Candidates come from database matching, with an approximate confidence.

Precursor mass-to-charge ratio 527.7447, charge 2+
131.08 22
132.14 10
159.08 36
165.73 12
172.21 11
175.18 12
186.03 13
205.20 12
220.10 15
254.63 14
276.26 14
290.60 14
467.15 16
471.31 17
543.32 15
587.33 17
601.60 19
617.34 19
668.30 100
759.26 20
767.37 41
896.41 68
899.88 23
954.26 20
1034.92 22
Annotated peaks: y5 668.30, y6 767.37, y7 896.41, b2 159.08, a2 131.08
Candidate: SAEVTNYDR (fairly confident)
PTMs: none; Formula: C43H67N13O18; Mass error: +2.0 ppm; Explained intensity: 46%; Cleavages seen: 3 of 8; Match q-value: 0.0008; Precursor neutral mass: 1053.475 Da

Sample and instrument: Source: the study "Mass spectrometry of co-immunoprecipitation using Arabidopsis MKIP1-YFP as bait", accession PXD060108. Organism: Arabidopsis thaliana. Recorded for this sample: strain: Col-0; extract: anti-YFP co-immunoprecipitate. The digest was prepared with trypsin. The instrument was Q Exactive. Fragments with a clear isotope pattern were recalculated as singly charged ions.